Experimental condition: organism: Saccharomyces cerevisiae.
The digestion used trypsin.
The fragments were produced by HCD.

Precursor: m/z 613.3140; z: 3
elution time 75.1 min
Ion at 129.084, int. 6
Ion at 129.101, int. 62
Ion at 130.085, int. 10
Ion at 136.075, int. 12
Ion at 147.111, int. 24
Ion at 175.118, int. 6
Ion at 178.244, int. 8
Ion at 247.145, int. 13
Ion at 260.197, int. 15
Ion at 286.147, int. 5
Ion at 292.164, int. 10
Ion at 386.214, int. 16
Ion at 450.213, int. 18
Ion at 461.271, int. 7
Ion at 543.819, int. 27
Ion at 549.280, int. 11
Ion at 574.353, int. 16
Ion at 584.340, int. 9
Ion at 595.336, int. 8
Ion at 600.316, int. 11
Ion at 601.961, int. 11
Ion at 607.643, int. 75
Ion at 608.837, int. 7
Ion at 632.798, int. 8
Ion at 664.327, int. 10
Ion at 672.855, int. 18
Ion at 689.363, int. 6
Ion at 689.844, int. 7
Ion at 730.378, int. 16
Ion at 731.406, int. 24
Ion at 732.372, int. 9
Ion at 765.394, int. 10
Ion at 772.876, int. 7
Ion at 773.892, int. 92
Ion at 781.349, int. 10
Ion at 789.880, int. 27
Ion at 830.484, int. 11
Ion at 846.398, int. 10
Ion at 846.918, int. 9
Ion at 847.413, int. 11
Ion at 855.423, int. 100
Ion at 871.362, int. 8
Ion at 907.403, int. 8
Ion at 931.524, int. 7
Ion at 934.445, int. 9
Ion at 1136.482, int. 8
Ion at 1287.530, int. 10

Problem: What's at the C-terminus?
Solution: The residue is lysine (K).

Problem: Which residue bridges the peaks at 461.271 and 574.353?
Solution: Taking the difference yields 113.082, in agreement with leucine or isoleucine (L/I), residue mass 113.084.

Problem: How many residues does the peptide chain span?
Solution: A total of 15 residues.

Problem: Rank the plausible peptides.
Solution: KYSDEELRQDISNLK [99%]

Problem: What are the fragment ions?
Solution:
129.101 → y1-H2O
130.085 → y1-NH3
136.075 → imm(Y)
147.111 → y1
260.197 → y2
292.164 → b2
461.271 → y4
543.819 → y9 2+
574.353 → y5
607.643 → prec-NH3 3+
632.798 → b10 2+
672.855 → y11 2+
730.378 → y12 2+
773.892 → y13 2+
781.349 → b13-NH3 2+
789.880 → b13 2+
846.918 → y14-NH3 2+
847.413 → y14-NH3 2+ 13C
855.423 → y14 2+

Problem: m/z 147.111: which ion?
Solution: The peak at m/z 147.111 belongs to y1, i.e. the last residue (K), charge 1+.